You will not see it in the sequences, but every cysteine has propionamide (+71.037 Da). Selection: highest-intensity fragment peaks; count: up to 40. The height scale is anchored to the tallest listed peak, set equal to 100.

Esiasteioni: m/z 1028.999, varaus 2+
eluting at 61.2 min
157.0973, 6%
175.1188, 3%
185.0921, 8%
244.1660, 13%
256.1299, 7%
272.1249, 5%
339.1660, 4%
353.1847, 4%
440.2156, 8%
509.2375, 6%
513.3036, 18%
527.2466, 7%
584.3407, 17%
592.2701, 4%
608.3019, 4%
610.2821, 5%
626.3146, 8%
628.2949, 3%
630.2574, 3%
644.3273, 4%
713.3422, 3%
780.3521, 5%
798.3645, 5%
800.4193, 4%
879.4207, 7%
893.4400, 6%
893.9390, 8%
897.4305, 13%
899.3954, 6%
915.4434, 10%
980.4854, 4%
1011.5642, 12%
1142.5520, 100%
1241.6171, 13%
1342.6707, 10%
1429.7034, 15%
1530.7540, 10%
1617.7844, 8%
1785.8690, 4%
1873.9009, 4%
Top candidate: SPSPASTSTVPNMTDAPTAPK, 0.99
PTMs: none | Explained intensity: 83% | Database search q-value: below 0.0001 | Taxon: Homo sapiens | Neutral mass: 2055.983 Da
Fragment annotation: 157.0973 a2 | 185.0921 b2 | 244.1660 y2 | 256.1299 int(SPA) | 272.1249 b3 | 353.1847 int(PSPA) | 440.2156 b5 | 509.2375 b6-H2O | 513.3036 y5 | 527.2466 b6 | 584.3407 y6 | 610.2821 b7-H2O | 628.2949 b7 | 630.2574 int(PNMTDA) | 798.3645 b9-H2O | 800.4193 y8 | 893.4400 y18++ | 893.9390 y18++ isotope | 897.4305 b10-H2O | 915.4434 b10 | 1142.5520 y11 | 1241.6171 y12 | 1342.6707 y13 | 1429.7034 y14 | 1530.7540 y15 | 1617.7844 y16 | 1785.8690 y18

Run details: Derived from Homo sapiens. Proteins were proteolysed with trypsin. Recorded with HCD fragmentation (instrument: Q Exactive HF).